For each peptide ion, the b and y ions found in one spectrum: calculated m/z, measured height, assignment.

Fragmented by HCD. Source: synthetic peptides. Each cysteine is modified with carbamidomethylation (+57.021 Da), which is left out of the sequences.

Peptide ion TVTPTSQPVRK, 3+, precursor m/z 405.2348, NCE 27
(147.113; 15) "y1"; (201.123; 56) "b2"; (302.171; 13) "b3"; (399.224; 24) "b4"; (456.767; 83) "y8²⁺"; (499.335; 54) "y4"; (507.291; 100) "y9²⁺"; (714.426; 22) "y6"; (815.473; 11) "y7"

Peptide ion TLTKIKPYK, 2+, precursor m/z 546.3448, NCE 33
(147.113; 40) "y1"; (215.139; 74) "b2"; (310.176; 15) "y2"; (316.187; 16) "b3"; (343.234; 20) "b6²⁺"; (388.755; 11) "y6²⁺"; (391.760; 1) "b7²⁺"; (407.229; 86) "y3"; (439.279; 87) "y7²⁺"; (444.282; 11) "b4";
(473.292; 5) "b8²⁺"; (495.821; 20) "y8²⁺"; (535.324; 32) "y4"; (557.366; 26) "b5"; (648.408; 46) "y5"; (685.461; 5) "b6"; (776.503; 34) "y6"; (782.513; 3) "b7"; (877.551; 100) "y7"; (945.577; 11) "b8";
(990.635; 2) "y8"

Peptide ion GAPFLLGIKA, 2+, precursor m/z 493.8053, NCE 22
(129.066; 3) "b2"; (218.150; 3) "y2"; (373.187; 1) "b4"; (388.255; 4) "y4"; (429.776; 100) "y8²⁺"; (486.271; 2) "b5"; (501.340; 2) "y5"; (599.355; 3) "b6"; (614.424; 4) "y6"; (761.492; 3) "y7";
(769.461; 3) "b8"; (858.545; 10) "y8"

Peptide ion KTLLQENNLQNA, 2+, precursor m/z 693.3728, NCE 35
(204.098; 74) "y2"; (230.150; 16) "b2"; (332.156; 15) "y3"; (343.234; 23) "b3"; (414.235; 7) "b7²⁺"; (456.318; 42) "b4"; (471.256; 28) "b8²⁺"; (527.798; 18) "b9²⁺"; (584.377; 30) "b5"; (713.419; 22) "b6";
(827.462; 25) "b7"; (941.505; 100) "b8"; (1054.589; 44) "b9"; (1182.648; 9) "b10"

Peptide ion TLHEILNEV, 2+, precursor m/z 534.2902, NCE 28
(118.086; 66) "y1"; (352.198; 21) "b3"; (411.229; 15) "b7²⁺"; (475.751; 21) "b8²⁺"; (481.241; 51) "b4"; (594.325; 100) "b5"; (707.409; 84) "b6"; (821.452; 81) "b7"; (950.494; 83) "b8"

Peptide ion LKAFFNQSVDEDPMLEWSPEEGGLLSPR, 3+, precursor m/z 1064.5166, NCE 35
(175.119; 8) "y1"; (242.186; 5) "b2"; (272.172; 22) "y2"; (313.223; 3) "b3"; (359.204; 20) "y3"; (460.292; 2) "b4"; (472.288; 9) "y4"; (479.254; 1) "y9²⁺"; (527.780; 9) "y10²⁺"; (571.296; 3) "y11²⁺";
(585.372; 3) "y5"; (607.360; 3) "b5"; (642.393; 5) "y6"; (697.833; 1) "b12²⁺"; (699.415; 39) "y7"; (721.403; 2) "b6"; (828.457; 27) "y8"; (849.462; 4) "b7"; (936.494; 3) "b8"; (957.500; 15) "y9";
(1035.562; 4) "b9"; (1054.553; 100) "y10"; (1141.585; 54) "y11"; (1150.589; 4) "b10"; (1279.632; 2) "b11"; (1327.664; 26) "y12"; (1394.659; 11) "b12"; (1456.707; 13) "y13"; (1569.791; 4) "y14"; (1622.752; 1) "b14"

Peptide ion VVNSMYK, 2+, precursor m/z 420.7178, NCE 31
(147.113; 25) "y1"; (199.144; 23) "b2"; (310.176; 32) "y2"; (441.217; 9) "y3"; (528.249; 14) "y4"; (642.292; 100) "y5"; (741.360; 48) "y6"

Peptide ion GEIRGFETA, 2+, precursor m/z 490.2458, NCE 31
(187.071; 10) "b2"; (191.103; 42) "y2"; (300.155; 1) "b3"; (320.145; 1) "y3"; (330.677; 1) "b6²⁺"; (395.198; 1) "b7²⁺"; (445.722; 4) "b8²⁺"; (456.257; 10) "b4"; (513.278; 3) "b5"; (660.346; 30) "b6";
(680.336; 5) "y6"; (789.389; 100) "b7"; (793.420; 12) "y7"; (890.437; 13) "b8"

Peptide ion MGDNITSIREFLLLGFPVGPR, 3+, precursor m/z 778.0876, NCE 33
(175.119; 3) "y1"; (189.069; 6) "b2"; (263.161; 14) "y5²⁺"; (304.096; 8) "b3"; (329.193; 6) "y3"; (336.695; 4) "y6²⁺"; (418.139; 14) "b4"; (428.262; 5) "y4"; (525.314; 51) "y5"; (531.223; 11) "b5";
(559.269; 8) "b10²⁺"; (632.803; 10) "b11²⁺"; (672.383; 19) "y6"; (689.345; 10) "b12²⁺"; (729.404; 100) "y7"; (750.938; 7) "y13²⁺"; (807.480; 7) "y14²⁺"; (842.488; 47) "y8"; (850.996; 21) "y15²⁺"; (901.520; 95) "y16²⁺";
(955.572; 25) "y9"; (958.062; 17) "y17²⁺"; (1015.083; 14) "y18²⁺"; (1068.656; 6) "y10"; (1072.597; 12) "y19²⁺"; (1101.108; 26) "y20²⁺"; (1117.531; 4) "b10"; (1215.725; 2) "y11"; (1264.599; 7) "b11"; (1344.767; 3) "y12";
(1377.683; 12) "b12"; (1490.767; 6) "b13"

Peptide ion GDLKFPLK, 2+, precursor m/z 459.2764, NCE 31
(147.113; 72) "y1"; (173.056; 12) "b2"; (260.197; 19) "y2"; (281.155; 1) "b5²⁺"; (286.140; 6) "b3"; (316.710; 11) "y5²⁺"; (329.682; 6) "b6²⁺"; (357.250; 89) "y3"; (373.252; 49) "y6²⁺"; (414.235; 20) "b4";
(430.766; 12) "y7²⁺"; (504.318; 100) "y4"; (561.303; 74) "b5"; (632.413; 50) "y5"; (658.356; 21) "b6"; (745.497; 16) "y6"; (771.440; 14) "b7"